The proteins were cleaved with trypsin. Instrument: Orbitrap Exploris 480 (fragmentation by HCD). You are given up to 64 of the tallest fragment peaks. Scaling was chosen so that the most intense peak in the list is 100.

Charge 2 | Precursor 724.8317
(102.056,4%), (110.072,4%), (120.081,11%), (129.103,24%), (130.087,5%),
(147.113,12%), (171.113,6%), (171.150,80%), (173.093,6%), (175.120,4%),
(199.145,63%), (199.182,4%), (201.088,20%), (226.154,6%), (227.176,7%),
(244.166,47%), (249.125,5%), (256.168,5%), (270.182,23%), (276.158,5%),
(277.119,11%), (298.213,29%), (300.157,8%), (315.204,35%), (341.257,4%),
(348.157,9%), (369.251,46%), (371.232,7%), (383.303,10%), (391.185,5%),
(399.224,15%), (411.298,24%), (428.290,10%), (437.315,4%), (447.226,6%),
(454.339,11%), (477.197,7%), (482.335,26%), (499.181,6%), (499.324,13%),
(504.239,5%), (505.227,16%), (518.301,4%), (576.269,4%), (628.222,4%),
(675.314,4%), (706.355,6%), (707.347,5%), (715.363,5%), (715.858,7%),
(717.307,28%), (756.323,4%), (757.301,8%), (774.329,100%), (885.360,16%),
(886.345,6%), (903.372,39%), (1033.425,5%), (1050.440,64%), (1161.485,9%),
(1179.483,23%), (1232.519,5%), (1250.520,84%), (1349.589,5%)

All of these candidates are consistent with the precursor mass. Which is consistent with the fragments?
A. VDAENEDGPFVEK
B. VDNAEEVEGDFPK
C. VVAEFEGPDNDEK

Answer: C
Matched b and y fragment ions: 3 for A, 3 for B and 14 for C.

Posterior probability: 99%
Fragment annotation: 147.11 y1 | 276.16 y2 | 391.19 y3 | 505.23 y4 | 717.31 y6 | 774.33 y7 | 903.37 y8 | 1050.44 y9 | 1179.48 y10 | 1250.52 y11 | 1349.59 y12 | 199.15 b2 | 270.18 b3 | 399.22 b4 | 129.10 y1-18 | 130.09 y1-17 | 756.32 y7-18 | 757.30 y7-17 | 885.36 y8-18 | 886.35 y8-17 | 1232.52 y11-18 | 171.15 a2 | 371.23 a4 | 171.11 internal VA | 173.09 internal AE-28 | 201.09 internal AE | 249.13 internal EF-28 | 277.12 internal EF | 300.16 internal VAE | 348.16 internal AEF | 447.23 internal VAEF | 477.20 internal AEFE | 102.06 imm E | 120.08 imm F